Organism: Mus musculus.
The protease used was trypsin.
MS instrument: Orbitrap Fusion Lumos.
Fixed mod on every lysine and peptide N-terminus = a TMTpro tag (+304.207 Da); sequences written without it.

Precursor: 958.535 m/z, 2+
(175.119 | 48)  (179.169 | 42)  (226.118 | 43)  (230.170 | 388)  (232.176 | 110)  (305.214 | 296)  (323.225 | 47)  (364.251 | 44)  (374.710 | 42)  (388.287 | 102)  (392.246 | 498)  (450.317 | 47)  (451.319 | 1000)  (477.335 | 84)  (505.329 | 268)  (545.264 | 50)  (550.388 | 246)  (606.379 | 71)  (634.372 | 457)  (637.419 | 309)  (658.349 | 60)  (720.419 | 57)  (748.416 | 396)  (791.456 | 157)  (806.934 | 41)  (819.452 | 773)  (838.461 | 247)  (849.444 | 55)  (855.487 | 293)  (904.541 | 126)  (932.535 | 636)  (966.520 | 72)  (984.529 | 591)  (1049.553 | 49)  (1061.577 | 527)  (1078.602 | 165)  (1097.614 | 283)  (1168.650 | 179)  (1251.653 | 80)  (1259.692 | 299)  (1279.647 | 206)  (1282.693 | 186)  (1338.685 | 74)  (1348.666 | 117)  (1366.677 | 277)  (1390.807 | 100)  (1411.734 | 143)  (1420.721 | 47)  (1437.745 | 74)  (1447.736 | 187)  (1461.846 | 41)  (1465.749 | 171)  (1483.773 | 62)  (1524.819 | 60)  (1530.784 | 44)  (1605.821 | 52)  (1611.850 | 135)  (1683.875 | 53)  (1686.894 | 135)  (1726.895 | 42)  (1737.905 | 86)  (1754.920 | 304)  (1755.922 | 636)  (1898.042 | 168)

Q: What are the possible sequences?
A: SLENAIEW(diox)SVK (probable)

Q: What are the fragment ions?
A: 451.32 y1; 819.45 b5; 932.54 b6; 984.53 y5; 1061.58 b7; 392.25 b1; 634.37 b3; 748.42 b4; 637.42 y3; 305.21 whole tag; 855.49 y4; 1097.61 y6; 1366.68 b9; 505.33 b2; 838.46 y4-NH3; 550.39 y2; 1279.65 b8; 1447.74 b10-H2O; 1282.69 y8; 1168.65 y7; 1465.75 b10; 791.46 a5; 1411.73 y9; 904.54 a6; 1348.67 b9-H2O; 477.34 a2; 1251.65 a8; 1437.75 a10; 1338.69 a9; 966.52 y5-H2O; 606.38 a3; 1524.82 y10; 720.42 a4; 364.25 a1

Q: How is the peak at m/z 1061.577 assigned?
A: That peak, m/z 1061.577, is b7: the first 7 residues (SLENAIE), charge 1+.

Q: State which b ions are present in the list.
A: b1, b2, b3, b4, b5, b6, b7, b8, b9 and b10.

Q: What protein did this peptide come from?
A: Protein phosphatase methylesterase 1 (Ppme1, Q8BVQ5), residues 207 to 217.